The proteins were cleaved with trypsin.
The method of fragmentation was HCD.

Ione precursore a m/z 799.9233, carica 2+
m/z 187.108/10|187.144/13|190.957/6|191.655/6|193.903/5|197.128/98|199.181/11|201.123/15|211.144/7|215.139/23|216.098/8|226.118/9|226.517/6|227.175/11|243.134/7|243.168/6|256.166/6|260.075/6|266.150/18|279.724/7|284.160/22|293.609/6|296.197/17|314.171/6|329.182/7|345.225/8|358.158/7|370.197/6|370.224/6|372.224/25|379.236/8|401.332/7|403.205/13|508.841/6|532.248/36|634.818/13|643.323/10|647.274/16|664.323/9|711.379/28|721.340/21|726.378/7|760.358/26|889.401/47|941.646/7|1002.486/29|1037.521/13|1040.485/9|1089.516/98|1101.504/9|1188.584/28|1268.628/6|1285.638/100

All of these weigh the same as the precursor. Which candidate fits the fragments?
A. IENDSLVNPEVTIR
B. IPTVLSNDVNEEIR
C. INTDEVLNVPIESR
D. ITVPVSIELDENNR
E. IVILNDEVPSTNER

D. Match counts for b and y ions: 1 for A, 2 for B, 1 for C, 11 for D and 0 for E.

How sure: high
Explained peaks: VS internal (187.11), a2 (187.14), b2-H2O (197.13), TV internal (201.12), b2 (215.14), IE internal (243.13), PVS-H2O internal (266.15), PVS internal (284.16), b3-H2O (296.20), ELD internal (358.16), y3 (403.21), y4 (532.25), y11 2+ (643.32), y5 (647.27), y6 (760.36), y7 (889.40), y8 (1002.49), y9 (1089.52), y10 (1188.58), y11 (1285.64)